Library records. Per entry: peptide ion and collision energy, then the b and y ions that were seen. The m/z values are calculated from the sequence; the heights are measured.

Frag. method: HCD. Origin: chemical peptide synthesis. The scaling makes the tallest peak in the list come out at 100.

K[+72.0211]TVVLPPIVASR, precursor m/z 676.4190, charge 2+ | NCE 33
175.119 15 y1
302.171 20 b2
370.227 8 y7²⁺
401.239 27 b3
500.308 10 b4
545.341 2 y5
642.393 5 y6
739.446 100 y7
852.530 40 y8
951.599 37 y9
1050.667 32 y10
1151.715 10 y11

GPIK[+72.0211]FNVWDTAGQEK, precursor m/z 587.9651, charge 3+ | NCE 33
147.113 16 y1
155.081 19 b2
268.166 8 b3
276.155 13 y2
404.214 6 y3
461.235 48 y4
467.717 2 y8²⁺
468.282 28 b4
532.273 44 y5
615.350 16 b5
633.320 60 y6
729.393 26 b6
748.347 100 y7
828.461 33 b7
934.427 33 y8
1129.568 2 b9

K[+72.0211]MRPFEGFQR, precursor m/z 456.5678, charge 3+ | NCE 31
175.119 22 y1
225.627 7 y3²⁺
244.636 25 b3²⁺
254.137 6 y4²⁺
293.163 10 b4²⁺
303.178 25 y2
332.164 6 b2
366.697 8 b5²⁺
392.193 1 y6²⁺
431.218 12 b6²⁺
440.719 4 y7²⁺
450.246 18 y3
459.729 3 b7²⁺
488.265 35 b3
507.267 93 y4
518.770 68 y8²⁺
584.290 100 y9²⁺
636.310 36 y5
732.386 24 b5
783.378 14 y6
861.429 7 b6
880.431 13 y7
918.450 9 b7
1065.519 3 b8

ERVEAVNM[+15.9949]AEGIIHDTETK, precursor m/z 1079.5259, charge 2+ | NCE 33
248.160 44 y2
478.251 100 y4
593.278 91 y5
730.337 98 y6
840.904 51 b15²⁺
1016.483 81 b9
1315.631 50 b12

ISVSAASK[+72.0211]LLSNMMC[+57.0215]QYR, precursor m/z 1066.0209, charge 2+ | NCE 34
175.119 100 y1
201.123 38 b2
338.182 64 y2
387.224 15 b4
458.261 13 b5
466.241 58 y3
529.298 11 b6
616.330 9 b7
816.446 12 b8
929.530 20 b9

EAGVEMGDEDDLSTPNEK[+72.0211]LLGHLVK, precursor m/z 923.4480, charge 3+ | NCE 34
147.113 12 y1
201.087 11 b2
246.181 9 y2
258.108 33 b3
357.177 13 b4
359.265 11 y3
486.219 10 b5
496.324 15 y4
553.346 40 y5
554.840 1 y9²⁺
611.861 1 y10²⁺
617.260 4 b6
660.388 23 y11²⁺
666.430 27 y6
710.912 6 y12²⁺
754.428 2 y13²⁺
779.514 20 y7
789.308 2 b8
810.970 2 y14²⁺
868.483 1 y15²⁺
918.351 2 b9
979.630 16 y8
1048.031 8 y18²⁺
1108.672 11 y9
1142.062 1 y20²⁺
1148.405 5 b11
1222.715 11 y10
1319.768 100 y11
1420.816 23 y12
1507.848 28 y13
1620.932 5 y14
1735.959 3 y15

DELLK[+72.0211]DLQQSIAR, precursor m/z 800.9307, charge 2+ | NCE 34
175.119 39 y1
245.077 95 b2
246.156 8 y2
358.161 55 b3
359.240 4 y3
446.272 18 y4
471.245 7 b4
574.331 18 y5
702.389 30 y6
815.473 45 y7
930.500 100 y8
1130.616 97 y9
1243.700 35 y10
1356.785 7 y11